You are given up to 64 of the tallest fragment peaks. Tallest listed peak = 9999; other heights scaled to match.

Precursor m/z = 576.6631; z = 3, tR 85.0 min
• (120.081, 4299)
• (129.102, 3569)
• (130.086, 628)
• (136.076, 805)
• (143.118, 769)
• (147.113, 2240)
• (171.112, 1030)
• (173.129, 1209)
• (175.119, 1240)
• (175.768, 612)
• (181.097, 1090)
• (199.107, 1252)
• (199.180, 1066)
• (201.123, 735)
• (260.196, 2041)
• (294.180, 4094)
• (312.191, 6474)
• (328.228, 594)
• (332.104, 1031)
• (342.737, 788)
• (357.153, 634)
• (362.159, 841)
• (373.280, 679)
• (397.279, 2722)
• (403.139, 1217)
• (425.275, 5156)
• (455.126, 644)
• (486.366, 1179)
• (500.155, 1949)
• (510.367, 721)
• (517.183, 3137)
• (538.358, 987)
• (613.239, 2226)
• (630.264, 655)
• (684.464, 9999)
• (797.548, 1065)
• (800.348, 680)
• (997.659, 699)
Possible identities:
1. C(+57.02)GNANLTSIIPTLLLK (near certain, 99%)
PTMs: carbamidomethylation on C1; Molecular formula: C76H134N20O23S; Calculated monoisotopic mass: 1726.9651 Da; Precursor mass error: +1.3 ppm; Bonds covered: 11 of 15; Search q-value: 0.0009; Observed mass: 1726.967 Da
Assignments: 684.464 y6, 312.191 internal IPT, 425.275 internal IIPT, 294.180 internal IPT-H2O, 129.102 y1-H2O, 517.183 b5, 147.113 y1, 613.239 b6-NH3, 260.196 y2, 500.155 b5-NH3, 199.107 internal PT, 403.139 b4, 173.129 internal SI-CO, 486.366 y4, 181.097 internal PT-H2O, 797.548 y7, 332.104 b3, 171.112 internal PT-CO, 538.358 internal PTLLL, 342.737 y6++, 201.123 internal SI, 997.659 y9, 373.280 y3, 630.264 b6, 357.153 internal GNAN, 130.086 y1-NH3

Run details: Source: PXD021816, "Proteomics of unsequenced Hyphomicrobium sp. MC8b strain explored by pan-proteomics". The sample was sourced from Hyphomicrobium sp. MC8b. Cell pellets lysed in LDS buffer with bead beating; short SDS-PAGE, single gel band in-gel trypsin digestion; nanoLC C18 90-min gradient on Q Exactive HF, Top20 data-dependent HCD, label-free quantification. Conditions of this sample: strain: MC8b; material: cells; medium: mineral minimal medium; time: exponential phase; genome: PRJEB40967. Peptides were generated by digestion with trypsin. The mass spectrometer used for acquisition was Q Exactive HF.